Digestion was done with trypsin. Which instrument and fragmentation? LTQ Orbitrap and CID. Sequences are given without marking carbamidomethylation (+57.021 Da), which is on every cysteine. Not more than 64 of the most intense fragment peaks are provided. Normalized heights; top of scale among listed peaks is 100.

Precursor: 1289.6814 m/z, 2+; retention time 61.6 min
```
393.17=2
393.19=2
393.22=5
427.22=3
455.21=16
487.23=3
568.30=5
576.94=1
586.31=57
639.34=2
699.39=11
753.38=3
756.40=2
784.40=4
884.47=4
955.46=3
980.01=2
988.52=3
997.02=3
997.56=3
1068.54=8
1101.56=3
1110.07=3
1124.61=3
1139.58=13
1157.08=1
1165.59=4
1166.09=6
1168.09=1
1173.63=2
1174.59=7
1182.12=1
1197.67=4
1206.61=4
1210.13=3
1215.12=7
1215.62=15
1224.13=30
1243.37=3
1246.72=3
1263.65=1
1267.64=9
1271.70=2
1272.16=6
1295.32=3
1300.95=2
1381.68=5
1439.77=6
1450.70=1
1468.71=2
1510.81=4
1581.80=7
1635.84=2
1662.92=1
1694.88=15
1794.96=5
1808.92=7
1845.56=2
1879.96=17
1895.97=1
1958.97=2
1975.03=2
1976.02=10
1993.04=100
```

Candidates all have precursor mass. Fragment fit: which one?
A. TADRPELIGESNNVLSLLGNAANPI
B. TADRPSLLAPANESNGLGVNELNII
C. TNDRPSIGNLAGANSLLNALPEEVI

C, sequence TNDRPSIGNLAGANSLLNALPEEVI.

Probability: 99%
Explained peaks:
y5: 586.31
y6: 699.39
y8: 884.47
y9: 997.56
y11: 1197.67
y14: 1439.77
y15: 1510.81
y18: 1794.96
y22++: 1124.61
y23++: 1182.12
b4: 487.23
b7: 784.40
b9: 955.46
b10: 1068.54
b11: 1139.58
b13: 1267.64
b14: 1381.68
b15: 1468.71
b16: 1581.80
b17: 1694.88
b18: 1808.92
b19: 1879.96
b20: 1993.04
b20++: 997.02
b22++: 1110.07
b23++: 1174.59
b24++: 1224.13
y5-H2O: 568.30
b15-H2O: 1450.70
b20-H2O: 1975.03
b20-NH3: 1976.02
b20-NH3++: 988.52
b22-NH3++: 1101.56
b23-H2O++: 1165.59
b23-NH3++: 1166.09
b24-H2O++: 1215.12
b24-NH3++: 1215.62
a7: 756.40
PEEV internal: 455.21